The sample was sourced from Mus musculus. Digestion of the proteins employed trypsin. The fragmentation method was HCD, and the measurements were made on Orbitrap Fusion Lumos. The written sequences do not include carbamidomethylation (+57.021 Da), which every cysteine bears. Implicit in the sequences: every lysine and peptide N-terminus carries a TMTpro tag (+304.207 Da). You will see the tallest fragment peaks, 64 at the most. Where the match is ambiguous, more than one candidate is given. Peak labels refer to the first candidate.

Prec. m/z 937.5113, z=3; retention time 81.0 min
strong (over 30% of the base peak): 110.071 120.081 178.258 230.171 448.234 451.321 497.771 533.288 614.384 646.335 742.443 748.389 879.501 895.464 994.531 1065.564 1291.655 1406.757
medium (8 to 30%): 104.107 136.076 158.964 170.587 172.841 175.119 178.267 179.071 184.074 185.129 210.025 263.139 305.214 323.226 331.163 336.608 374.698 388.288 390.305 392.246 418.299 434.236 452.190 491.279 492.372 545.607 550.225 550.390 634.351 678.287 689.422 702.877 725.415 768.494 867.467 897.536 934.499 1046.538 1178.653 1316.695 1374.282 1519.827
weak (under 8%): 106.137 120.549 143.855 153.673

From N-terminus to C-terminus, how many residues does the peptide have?
It contains 19 residues.

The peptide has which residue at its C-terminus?
K = lysine.

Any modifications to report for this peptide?
Negative.

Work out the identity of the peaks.
* 451.321 = y1
* 614.384 = y2
* 742.443 = y3
* 879.501 = y4
* 533.288 = y6++
* 1291.655 = y8
* 646.335 = y8++
* 702.877 = y9++
* 392.246 = b1
* 634.351 = b3
* 748.389 = b4
* 895.464 = b5
* 994.531 = b6
* 1065.564 = b7
* 1178.653 = b8
* 1406.757 = b10
* 725.415 = y3-NH3
* 867.467 = a5
* 185.129 = internal AI
* 452.190 = internal GEHQ
* 550.225 = internal PEGEH
* 678.287 = internal PEGEHQ
* 110.071 = imm. H
* 120.081 = imm. F
* 136.076 = imm. Y
* 305.214 = intact tag

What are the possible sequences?
SQNNFVAILDLPEGEHQYK
Confidence in the match: 0.90

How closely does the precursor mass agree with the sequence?
+8.0 ppm, based on a calculated m/z of 937.5038.